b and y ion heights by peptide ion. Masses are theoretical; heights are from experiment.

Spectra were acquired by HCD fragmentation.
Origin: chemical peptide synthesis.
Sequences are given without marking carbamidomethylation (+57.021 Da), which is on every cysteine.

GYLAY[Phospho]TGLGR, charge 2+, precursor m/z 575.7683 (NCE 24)
peak 930.444 I=28 y8
peak 919.396 I=2 b8
peak 817.360 I=91 y7
peak 806.312 I=1 b7
peak 749.291 I=2 b6
peak 746.323 I=47 y6
peak 648.243 I=5 b5
peak 547.258 I=2 y9²⁺
peak 503.294 I=19 y5
peak 465.726 I=100 y8²⁺
peak 409.184 I=8 y7²⁺
peak 405.213 I=9 b4
peak 402.246 I=8 y4
peak 345.224 I=2 y3
peak 334.176 I=34 b3
peak 232.140 I=8 y2
peak 221.092 I=37 b2
peak 175.119 I=2 y1

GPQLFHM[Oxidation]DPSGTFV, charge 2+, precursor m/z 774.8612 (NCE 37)
peak 1284.568 I=6 b12
peak 1266.582 I=15 y11
peak 1183.520 I=6 b11
peak 1126.499 I=5 b10
peak 1006.430 I=3 y9
peak 942.414 I=53 b8
peak 827.387 I=13 b7
peak 680.352 I=35 b6
peak 607.309 I=12 y6
peak 592.264 I=4 b11²⁺
peak 577.253 I=5 y10²⁺
peak 563.753 I=6 b10²⁺
peak 543.293 I=14 b5
peak 520.237 I=5 b9²⁺
peak 471.711 I=14 b8²⁺
peak 396.224 I=22 b4
peak 283.140 I=44 b3
peak 265.155 I=100 y2
peak 155.081 I=29 b2
peak 118.086 I=12 y1

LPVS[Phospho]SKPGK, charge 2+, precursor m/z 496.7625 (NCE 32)
peak 879.434 I=9 y8
peak 782.381 I=2 y7
peak 692.338 I=6 b6
peak 683.312 I=10 y6
peak 516.314 I=5 y5
peak 440.220 I=100 y8²⁺
peak 429.282 I=2 y4
peak 310.213 I=2 b3
peak 301.187 I=23 y3
peak 211.144 I=12 b2
peak 204.134 I=3 y2
peak 147.113 I=8 y1

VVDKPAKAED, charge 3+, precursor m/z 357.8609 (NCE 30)
peak 873.431 I=8 y8
peak 758.404 I=8 y7
peak 630.309 I=100 y6
peak 533.257 I=11 y5
peak 486.753 I=12 y9²⁺
peak 462.219 I=19 y4
peak 437.219 I=11 y8²⁺
peak 379.706 I=16 y7²⁺
peak 334.124 I=1 y3
peak 315.658 I=10 y6²⁺
peak 263.087 I=1 y2
peak 199.144 I=4 b2
peak 134.045 I=9 y1

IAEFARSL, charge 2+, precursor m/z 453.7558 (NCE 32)
peak 793.420 I=100 y7
peak 775.410 I=3 b7
peak 722.383 I=94 y6
peak 593.341 I=57 y5
peak 446.272 I=20 y4
peak 375.235 I=6 y3
peak 314.171 I=4 b3
peak 297.174 I=1 y5²⁺
peak 219.134 I=3 y2
peak 185.128 I=34 b2
peak 132.102 I=3 y1

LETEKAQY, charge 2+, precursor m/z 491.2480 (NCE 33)
peak 868.405 I=26 y7
peak 800.415 I=7 b7
peak 739.362 I=100 y6
peak 672.356 I=7 b6
peak 638.314 I=20 y5
peak 601.319 I=2 b5
peak 509.272 I=37 y4
peak 473.224 I=6 b4
peak 400.711 I=2 b7²⁺
peak 381.177 I=5 y3
peak 370.185 I=2 y6²⁺
peak 344.182 I=5 b3
peak 310.140 I=8 y2
peak 243.134 I=80 b2
peak 182.081 I=37 y1